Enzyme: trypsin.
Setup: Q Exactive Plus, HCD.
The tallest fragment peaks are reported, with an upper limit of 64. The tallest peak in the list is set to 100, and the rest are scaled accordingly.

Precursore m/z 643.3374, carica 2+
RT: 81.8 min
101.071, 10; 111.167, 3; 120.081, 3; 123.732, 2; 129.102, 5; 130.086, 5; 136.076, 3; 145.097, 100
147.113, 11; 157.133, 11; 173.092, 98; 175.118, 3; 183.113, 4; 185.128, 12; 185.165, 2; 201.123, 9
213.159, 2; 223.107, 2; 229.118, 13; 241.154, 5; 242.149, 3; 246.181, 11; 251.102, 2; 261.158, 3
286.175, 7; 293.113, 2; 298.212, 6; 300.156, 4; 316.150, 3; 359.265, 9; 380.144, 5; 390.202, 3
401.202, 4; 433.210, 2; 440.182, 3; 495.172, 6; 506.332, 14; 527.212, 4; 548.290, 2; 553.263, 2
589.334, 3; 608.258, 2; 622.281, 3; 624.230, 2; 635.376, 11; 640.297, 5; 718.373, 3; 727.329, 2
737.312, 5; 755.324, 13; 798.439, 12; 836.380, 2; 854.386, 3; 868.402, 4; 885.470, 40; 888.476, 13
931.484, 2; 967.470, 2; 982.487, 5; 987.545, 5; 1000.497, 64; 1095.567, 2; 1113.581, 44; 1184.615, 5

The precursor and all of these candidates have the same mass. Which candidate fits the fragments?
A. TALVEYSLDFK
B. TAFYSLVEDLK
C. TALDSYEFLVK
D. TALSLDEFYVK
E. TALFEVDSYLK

C

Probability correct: 99%
Peaks accounted for: 120.08 is imm(F) | 129.10 is y1-H2O | 130.09 is y1-NH3 | 136.08 is imm(Y) | 145.10 is a2 | 147.11 is y1 | 157.13 is int(AL-CO) | 173.09 is b2 | 185.13 is int(AL) | 185.17 is int(LV-CO) | 201.12 is int(LD-CO) | 213.16 is int(LV) | 223.11 is int(SY-CO) | 229.12 is int(LD) | 246.18 is y2 | 251.10 is int(SY) | 261.16 is int(FL) | 286.18 is b3 | 293.11 is int(YE) | 300.16 is int(ALD) | 316.15 is int(LDS) | 359.27 is y3 | 380.14 is int(SYE) | 390.20 is int(EFL) | 401.20 is b4 | 440.18 is int(YEF) | 495.17 is int(DSYE) | 506.33 is y4 | 527.21 is int(SYEF) | 548.29 is y9-H2O²⁺ | 553.26 is int(YEFL) | 635.38 is y5 | 798.44 is y6 | 885.47 is y7 | 982.49 is y8-H2O | 1000.50 is y8 | 1095.57 is y9-H2O | 1113.58 is y9 | 1184.62 is y10